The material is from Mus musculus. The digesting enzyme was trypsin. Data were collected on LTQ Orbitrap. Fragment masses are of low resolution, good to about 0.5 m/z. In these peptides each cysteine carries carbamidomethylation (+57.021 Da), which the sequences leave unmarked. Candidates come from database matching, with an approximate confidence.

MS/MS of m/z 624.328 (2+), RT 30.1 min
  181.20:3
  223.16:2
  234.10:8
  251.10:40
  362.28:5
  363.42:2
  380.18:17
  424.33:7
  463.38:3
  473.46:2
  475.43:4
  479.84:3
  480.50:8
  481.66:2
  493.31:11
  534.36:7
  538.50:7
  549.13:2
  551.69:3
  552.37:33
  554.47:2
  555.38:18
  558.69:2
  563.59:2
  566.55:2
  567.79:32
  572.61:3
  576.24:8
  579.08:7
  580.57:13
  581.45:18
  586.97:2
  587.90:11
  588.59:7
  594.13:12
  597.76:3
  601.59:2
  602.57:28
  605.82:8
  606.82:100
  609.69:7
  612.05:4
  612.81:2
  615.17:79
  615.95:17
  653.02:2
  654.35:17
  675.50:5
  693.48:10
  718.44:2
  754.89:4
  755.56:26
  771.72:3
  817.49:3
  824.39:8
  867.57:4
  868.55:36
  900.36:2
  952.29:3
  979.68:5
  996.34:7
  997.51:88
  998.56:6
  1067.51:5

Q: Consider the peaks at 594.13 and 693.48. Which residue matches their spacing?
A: A difference of 99.35 is observed; it matches valine (V), residue mass 99.07.

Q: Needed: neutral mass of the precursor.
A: Neutral mass: 1246.641 Da; formula: (m/z − 1.00728) × 2.

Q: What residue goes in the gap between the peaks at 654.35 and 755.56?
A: Here the gap is 101.21, a match for threonine (T) with its residue mass of 101.05.

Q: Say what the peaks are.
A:
181.20	y(1)
424.33	y(3)
555.38	y(4)
654.35	y(5)
755.56	y(6)
868.55	y(7)
997.51	y(8)
567.79	y(9)++
251.10	b(2)
380.18	b(3)
493.31	b(4)
594.13	b(5)
693.48	b(6)
824.39	b(7)
1067.51	b(9)
362.28	b(3)-H2O
475.43	b(4)-H2O
576.24	b(5)-H2O
675.50	b(6)-H2O
223.16	a(2)
615.17	prec-H2O++
998.56	y(8) iso1

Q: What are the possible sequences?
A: LHELTVMQDR[Label:13C(6)]
Probability: 0.99

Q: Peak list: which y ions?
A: y1, y3, y4, y5, y6, y7, y8 and y9.

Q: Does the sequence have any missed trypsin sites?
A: There are none.

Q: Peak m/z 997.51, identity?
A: Identity of m/z 997.51: y(8) - the last 8 residues (ELTVMQDR), charge 1+.